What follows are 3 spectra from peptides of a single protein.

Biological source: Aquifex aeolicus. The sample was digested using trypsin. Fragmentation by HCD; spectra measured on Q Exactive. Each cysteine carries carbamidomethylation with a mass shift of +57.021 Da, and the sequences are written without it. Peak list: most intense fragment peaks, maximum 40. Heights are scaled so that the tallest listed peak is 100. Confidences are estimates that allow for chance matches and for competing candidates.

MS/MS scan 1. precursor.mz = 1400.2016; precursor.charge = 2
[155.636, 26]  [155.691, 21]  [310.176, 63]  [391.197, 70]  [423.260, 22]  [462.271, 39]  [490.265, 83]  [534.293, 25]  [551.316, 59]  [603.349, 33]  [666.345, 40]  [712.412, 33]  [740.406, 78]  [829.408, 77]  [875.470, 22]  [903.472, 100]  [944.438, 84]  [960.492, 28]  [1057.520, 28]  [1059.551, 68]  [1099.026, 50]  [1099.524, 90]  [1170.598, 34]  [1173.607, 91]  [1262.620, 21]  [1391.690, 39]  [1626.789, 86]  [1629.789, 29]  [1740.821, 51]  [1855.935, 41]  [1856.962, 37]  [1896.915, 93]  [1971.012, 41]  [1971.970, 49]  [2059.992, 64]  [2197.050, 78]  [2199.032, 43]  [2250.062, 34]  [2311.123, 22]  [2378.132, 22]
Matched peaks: y2+ +YK 310.18, y3+ +L 423.26, y4+ +Q 551.32, y5+ +D 666.35, y6+ +Y 829.41, y7+ +D 944.44, y8+ +I 1057.52, y9+ +L 1170.60, y13+ 1626.79, y14+ +N 1740.82, y16+ +GV 1896.92, y17+ +Y 2059.99, y18+ +H 2197.05, y18++ 1099.03, b3+ +LYN 391.20, b4+ +V 490.27, b5+ +I 603.35, b6+ +H 740.41, b7+ +Y 903.47, b8+ +G 960.49, b9+ +V 1059.55, b10+ +N 1173.61, b14+ 1629.79, y4-NH3+ 534.29, a4+ 462.27, a6+ 712.41, parent-NH3++ 1391.69, y18++ iso1 1099.52
Matches:
* LYNVIHYGVNPETELIDYDQLYK (99%)

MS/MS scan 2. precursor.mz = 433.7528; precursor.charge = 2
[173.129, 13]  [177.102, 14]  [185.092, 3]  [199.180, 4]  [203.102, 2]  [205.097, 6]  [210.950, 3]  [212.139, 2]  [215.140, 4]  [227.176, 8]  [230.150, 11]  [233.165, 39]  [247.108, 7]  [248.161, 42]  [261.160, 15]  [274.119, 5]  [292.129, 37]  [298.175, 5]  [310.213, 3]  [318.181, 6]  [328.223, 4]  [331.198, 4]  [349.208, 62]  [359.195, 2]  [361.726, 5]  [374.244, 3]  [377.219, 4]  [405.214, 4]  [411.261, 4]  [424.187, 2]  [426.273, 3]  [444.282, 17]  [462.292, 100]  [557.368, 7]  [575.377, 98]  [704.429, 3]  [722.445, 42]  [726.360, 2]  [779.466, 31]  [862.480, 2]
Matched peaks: y2+ +TK 248.16, y3+ +T 349.21, y4+ +L 462.29, y5+ +I 575.38, y6+ +F 722.45, y6++ 361.73, y7+ +G 779.47, b3+ +SGF 292.13, b4+ +I 405.21, y2-H2O+ 230.15, y3-H2O+ 331.20, y4-H2O+ 444.28, y5-H2O+ 557.37, y6-H2O+ 704.43, b3-H2O+ 274.12, a4+ 377.22, internal GF-CO 177.10, internal TT-H2O 185.09, internal IL-CO 199.18, internal TT 203.10, internal GF 205.10, internal LT 215.14, internal IL 227.18, internal FI-CO 233.17, internal FI 261.16, internal ILT-H2O 310.21, internal GFI 318.18, internal ILT 328.22, internal FIL 374.24
Matches:
* SGFILTTK (99%)

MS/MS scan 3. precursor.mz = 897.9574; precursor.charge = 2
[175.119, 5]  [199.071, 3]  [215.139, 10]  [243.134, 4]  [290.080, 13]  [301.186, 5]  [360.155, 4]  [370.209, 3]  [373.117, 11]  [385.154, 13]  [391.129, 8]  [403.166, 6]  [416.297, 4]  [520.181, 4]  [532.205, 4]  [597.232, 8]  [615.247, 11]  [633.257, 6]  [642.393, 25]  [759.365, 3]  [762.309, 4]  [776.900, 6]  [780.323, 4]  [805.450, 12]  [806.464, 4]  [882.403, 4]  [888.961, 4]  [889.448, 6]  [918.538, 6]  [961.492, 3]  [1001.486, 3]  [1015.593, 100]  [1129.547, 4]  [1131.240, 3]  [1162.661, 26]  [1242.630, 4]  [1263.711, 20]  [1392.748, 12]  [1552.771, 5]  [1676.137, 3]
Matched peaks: y1+ +R 175.12, y3+ +LK 416.30, y5+ +PE 642.39, y6+ +Y 805.45, y7+ +L 918.54, y8+ +P 1015.59, y9+ +F 1162.66, y10+ +T 1263.71, y11+ +E 1392.75, y12+ +C 1552.77, y12++ 776.90, b2+ +EL 243.13, b3+ +C 403.17, b4+ +E 532.21, b5+ +T 633.26, b6+ +F 780.32, b3-H2O+ 385.15, b5-H2O+ 615.25, b6-H2O+ 762.31, a2+ 215.14, parent-H2O++ 888.96, parent-NH3++ 889.45, internal CE 290.08, internal CET-H2O 373.12, internal CET 391.13
Matches:
* ELCETFPLYPELKR (99%)

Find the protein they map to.
Serine hydroxymethyltransferase (glyA, O66776).

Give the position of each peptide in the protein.
LYNVIHYGVNPETELIDYDQLYK (135-157), SGFILTTK (233-240), ELCETFPLYPELKR (402-415).

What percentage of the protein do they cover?
A total of 45 of 428 residues (11%).